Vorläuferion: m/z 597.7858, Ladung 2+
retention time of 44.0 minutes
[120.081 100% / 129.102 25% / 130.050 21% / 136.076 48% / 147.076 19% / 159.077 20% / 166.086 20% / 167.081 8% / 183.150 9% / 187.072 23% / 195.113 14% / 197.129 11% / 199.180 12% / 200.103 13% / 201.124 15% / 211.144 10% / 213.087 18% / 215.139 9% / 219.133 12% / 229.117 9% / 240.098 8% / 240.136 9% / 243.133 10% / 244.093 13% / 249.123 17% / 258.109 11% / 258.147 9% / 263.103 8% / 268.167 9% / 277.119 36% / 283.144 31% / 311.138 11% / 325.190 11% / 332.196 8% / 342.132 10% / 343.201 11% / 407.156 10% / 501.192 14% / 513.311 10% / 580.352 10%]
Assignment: DAANEYAQILS [moderate]
Ion assignments: 136.076 (immonium Y), 159.077 (a2), 187.072 (b2), 201.124 (y2-H2O), 219.133 (y2), 240.098 (b3-H2O), 258.109 (b3), 407.156 (NEY internal), 501.192 (b5), 513.311 (y5-H2O)

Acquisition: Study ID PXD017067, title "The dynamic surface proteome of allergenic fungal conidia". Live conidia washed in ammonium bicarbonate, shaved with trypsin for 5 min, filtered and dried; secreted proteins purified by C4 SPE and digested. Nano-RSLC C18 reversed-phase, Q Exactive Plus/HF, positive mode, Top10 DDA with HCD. Sample details: organism: Alternaria alternata; material: resting conidia. Cleavage enzyme: trypsin.